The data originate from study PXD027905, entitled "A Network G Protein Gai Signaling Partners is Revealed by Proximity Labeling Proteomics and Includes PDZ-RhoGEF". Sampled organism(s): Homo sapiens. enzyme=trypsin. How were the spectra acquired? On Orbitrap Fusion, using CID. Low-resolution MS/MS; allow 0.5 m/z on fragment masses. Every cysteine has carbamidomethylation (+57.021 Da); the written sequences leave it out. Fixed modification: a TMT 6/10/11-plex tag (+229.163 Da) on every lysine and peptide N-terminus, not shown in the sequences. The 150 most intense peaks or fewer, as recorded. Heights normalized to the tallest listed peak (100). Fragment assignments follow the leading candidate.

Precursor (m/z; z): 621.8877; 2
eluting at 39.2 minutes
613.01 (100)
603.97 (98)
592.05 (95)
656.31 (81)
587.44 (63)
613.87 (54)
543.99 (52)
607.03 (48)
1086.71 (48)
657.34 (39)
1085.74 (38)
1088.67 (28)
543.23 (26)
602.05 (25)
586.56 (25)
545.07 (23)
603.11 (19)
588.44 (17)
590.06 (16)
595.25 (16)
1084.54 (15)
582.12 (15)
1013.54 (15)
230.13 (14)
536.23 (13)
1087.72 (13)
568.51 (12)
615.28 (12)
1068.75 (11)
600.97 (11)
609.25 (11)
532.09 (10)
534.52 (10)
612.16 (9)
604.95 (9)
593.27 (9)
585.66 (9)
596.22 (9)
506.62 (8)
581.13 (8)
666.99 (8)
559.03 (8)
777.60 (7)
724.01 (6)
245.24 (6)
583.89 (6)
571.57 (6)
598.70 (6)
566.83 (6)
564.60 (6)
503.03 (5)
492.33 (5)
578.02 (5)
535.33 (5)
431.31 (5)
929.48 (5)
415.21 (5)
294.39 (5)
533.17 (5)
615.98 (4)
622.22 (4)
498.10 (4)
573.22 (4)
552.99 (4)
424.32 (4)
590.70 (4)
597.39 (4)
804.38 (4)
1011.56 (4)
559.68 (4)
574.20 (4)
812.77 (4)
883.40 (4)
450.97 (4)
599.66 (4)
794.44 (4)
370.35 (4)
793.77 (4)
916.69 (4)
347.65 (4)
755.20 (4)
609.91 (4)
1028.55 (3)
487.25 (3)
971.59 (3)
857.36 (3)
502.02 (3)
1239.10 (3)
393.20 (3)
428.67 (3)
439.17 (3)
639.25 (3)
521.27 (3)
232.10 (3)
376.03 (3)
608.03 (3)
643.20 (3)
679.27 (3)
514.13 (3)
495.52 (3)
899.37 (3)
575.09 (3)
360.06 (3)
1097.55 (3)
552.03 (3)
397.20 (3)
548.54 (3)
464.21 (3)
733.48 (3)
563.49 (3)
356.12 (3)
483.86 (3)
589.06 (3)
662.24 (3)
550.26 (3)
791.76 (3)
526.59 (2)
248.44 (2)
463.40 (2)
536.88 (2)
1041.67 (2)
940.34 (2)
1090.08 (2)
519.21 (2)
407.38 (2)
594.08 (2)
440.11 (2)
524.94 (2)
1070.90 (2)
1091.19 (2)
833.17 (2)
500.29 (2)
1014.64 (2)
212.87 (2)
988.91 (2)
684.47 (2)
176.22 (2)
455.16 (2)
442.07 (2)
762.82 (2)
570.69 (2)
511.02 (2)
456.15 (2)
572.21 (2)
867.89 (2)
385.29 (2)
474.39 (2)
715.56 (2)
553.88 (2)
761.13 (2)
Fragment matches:
ion	m/z
parent-H2O++	613.01
y6	656.31
b1	587.44
y6 M+1	657.34
b1 M+1	588.44
b6	1068.75
y4	431.31
b5	1011.56
b3-H2O	794.44
y2	232.10
y3	360.06
b2	684.47
Plausible peptides: {"KPQAQGR": "probable"}
Modifications: only the fixed ones | Calculated monoisotopic mass: 1241.7610 Da | Error: -0.1 ppm | Explained intensity: 22% | Observed mass: 1241.761 Da | Order not shown by the fragments: none